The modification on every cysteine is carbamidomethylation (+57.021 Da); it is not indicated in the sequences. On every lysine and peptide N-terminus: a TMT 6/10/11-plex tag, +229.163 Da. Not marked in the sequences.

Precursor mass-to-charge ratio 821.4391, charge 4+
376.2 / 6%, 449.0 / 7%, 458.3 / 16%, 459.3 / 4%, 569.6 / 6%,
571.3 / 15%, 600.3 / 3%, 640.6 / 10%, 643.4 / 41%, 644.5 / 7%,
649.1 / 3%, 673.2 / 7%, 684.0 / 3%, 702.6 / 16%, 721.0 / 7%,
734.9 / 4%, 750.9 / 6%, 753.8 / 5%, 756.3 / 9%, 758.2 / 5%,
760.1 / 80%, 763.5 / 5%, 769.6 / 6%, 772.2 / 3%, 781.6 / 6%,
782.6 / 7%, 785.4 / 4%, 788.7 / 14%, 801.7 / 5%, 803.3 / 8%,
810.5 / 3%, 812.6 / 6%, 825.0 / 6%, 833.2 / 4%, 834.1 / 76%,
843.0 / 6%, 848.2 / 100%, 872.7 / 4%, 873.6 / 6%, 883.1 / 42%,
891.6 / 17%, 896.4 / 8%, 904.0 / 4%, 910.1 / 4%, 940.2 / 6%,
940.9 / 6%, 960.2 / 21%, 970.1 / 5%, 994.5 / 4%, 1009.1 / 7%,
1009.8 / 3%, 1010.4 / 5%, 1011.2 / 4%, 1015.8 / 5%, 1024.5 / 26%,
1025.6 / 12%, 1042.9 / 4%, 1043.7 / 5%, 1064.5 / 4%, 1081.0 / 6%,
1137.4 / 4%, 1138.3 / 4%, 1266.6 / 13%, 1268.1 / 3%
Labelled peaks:
| m/z | ion |
|---|---|
| 376.2 | y1+ |
| 643.4 | y4+ |
| 810.5 | y5+ |
| 883.1 | y11++ |
| 1009.1 | y13++ |
| 458.3 | b2+ |
| 571.3 | b3+ |
| 896.4 | b6+ |
| 1024.5 | b7+ |
| 1266.6 | b9+ |
| 702.6 | b10++ |
| 760.1 | b11++ |
| 785.4 | y10-H3PO4++ |
| 834.1 | y11-H3PO4++ |
| 891.6 | y12-H3PO4++ |
| 960.2 | y13-H3PO4++ |
| 1081.0 | y15-H3PO4++ |
| 848.2 | b18-H3PO4+++ |
| 459.3 | b2+ isotope |
| 644.5 | y4+ isotope |
| 1025.6 | b7+ isotope |
Likeliest peptide: IDLPEVQIEHDPELEKES(ph)PGLK - almost certain, 99%
Mods: phosphorylation on S18
Molecular formula: C135[13C]12H240N30[15N]3O48P
Monoisotopic mass: 3281.7405 Da
Mass error: -4.0 ppm
Share of listed intensity explained: 69%
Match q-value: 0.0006
Source protein: Zinc finger protein 638 (ZNF638, Q14966)
Position in protein: 1083-1104
Organism: Homo sapiens

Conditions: The sample comes from Homo sapiens. Experimental condition: strain: HEK293T; material: cells; extract: phosphopeptide enrichment (Fe-NTA); fraction: 6. For digestion, trypsin was used. Measured on Orbitrap Fusion Lumos (CID). Expect fragment mass errors of up to 0.5 m/z.